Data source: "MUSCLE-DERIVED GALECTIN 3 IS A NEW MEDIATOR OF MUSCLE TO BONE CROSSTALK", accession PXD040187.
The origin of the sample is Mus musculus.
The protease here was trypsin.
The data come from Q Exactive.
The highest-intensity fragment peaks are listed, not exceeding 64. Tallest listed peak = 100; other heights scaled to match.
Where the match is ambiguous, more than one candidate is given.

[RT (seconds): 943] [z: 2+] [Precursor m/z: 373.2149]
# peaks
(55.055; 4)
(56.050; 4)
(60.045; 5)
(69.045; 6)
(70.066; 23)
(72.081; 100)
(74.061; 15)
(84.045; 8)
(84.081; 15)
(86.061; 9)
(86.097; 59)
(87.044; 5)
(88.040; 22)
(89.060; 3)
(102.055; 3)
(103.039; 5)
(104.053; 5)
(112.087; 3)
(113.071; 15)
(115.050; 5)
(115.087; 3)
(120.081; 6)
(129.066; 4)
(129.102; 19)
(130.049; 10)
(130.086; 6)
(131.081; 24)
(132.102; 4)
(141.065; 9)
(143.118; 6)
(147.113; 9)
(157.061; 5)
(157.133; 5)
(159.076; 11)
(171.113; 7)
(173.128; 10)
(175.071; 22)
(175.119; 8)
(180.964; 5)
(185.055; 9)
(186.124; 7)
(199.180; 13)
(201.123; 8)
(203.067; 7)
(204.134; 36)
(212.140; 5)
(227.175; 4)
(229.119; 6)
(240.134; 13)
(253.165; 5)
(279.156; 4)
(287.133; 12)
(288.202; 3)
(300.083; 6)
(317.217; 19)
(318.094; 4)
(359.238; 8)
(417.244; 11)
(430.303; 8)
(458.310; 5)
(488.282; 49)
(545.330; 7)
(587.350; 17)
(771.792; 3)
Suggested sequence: SAVEAIR
Conf.: 50%
Lower-ranked matches: SAVEALR (confidence 50%)
Observed mass: 744.415 Da
Ions assigned (best match):
a1 60.045
imm(V) 72.081
imm(E-H2O) 84.045
imm(L/I) 86.097
imm(E) 102.055
imm(R-NH3) 112.087
a2 131.081
b2-H2O 141.065
int AV-CO 143.118
b2 159.076
int AV 171.113
y1 175.119
int VE-CO 201.123
int VE 229.119
b3-H2O 240.134
y2 288.202
y3 359.238
y4 488.282
y5 587.350